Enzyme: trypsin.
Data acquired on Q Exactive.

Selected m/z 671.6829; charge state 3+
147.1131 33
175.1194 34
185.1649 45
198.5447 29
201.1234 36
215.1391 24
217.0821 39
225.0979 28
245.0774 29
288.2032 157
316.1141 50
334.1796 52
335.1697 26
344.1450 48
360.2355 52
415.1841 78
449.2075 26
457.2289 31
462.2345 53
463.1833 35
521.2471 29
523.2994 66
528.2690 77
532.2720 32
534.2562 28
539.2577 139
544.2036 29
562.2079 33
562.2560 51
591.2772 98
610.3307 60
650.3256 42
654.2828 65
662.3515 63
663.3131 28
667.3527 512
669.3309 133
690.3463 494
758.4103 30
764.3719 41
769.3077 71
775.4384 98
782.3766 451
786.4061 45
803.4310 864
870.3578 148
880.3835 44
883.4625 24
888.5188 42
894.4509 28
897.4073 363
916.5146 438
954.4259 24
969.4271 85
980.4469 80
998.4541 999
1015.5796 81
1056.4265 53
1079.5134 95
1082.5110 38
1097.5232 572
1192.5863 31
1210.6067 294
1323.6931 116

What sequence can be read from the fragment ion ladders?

The precursor ion (m/z 671.6829, charge 3+) has a neutral mass of 2012.027 Da.

y ladder, read from the C-terminal end, beginning with water plus a proton (19.018):
y1 147.1131: +128.0953 = K
y3 360.2355: +213.1224 = a gap that fits G + R, or N + V (order open)
y4 523.2994: +163.0639 = Y
y5 610.3307: +87.0313 = S
y6 667.3527: +57.0220 = G
y7 782.3766: +115.0239 = D
y8 897.4073: +115.0307 = D
y9 998.4541: +101.0468 = T
y10 1097.5232: +99.0691 = V
y11 1210.6067: +113.0835 = L/I
y12 1323.6931: +113.0864 = L/I
What remains between the final y ion and the whole peptide (MH+)? 689.34 = a stretch of undetermined residues

b ions, from the N-terminus, starting at a proton (1.007):
b? 462.2345: +461.2272 = a stretch of undetermined residues
b? 591.2772: +129.0427 = E
b? 690.3463: +99.0691 = V
b? 803.4310: +113.0847 = L/I
b? 916.5146: +113.0836 = L/I
b? 1015.5796: +99.0650 = V

That gives <461.2272>EVLLVTDDGSY<213.1224>K; these steps do not settle the rest. Each L may be isoleucine.

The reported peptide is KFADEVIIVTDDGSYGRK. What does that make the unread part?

461.2272: KFAD, 461.227 by calculation
213.1224: GR, 213.123 by calculation
The peptide's calculated mass is 2012.021 Da.

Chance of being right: 0.99
Annotation:
- 998.45: y9
- 803.43: b7
- 1097.52: y10
- 667.35: y6
- 690.35: b6
- 782.38: y7
- 916.51: b8
- 897.41: y8
- 1210.61: y11
- 1323.69: y12
- 591.28: b5
- 775.44: a7
- 1079.51: y10-H2O
- 1015.58: b9
- 980.45: y9-H2O
- 415.18: int. ADEV
- 523.30: y4
- 662.35: y12++
- 610.33: y5
- 462.23: b4
- 360.24: y3
- 334.18: y6++
- 316.11: int. ADE
- 344.15: int. DEV
- 786.41: b7-NH3
- 880.38: y8-NH3
- 888.52: a8
- 650.33: y6-NH3
- 764.37: y7-H2O
- 217.08: int. TD
- 201.12: int. VT
- 463.18: int. FADE
- 147.11: y1
- 1192.59: y11-H2O
- 457.23: int. DEVI
- 245.08: int. DE
- 449.21: y8++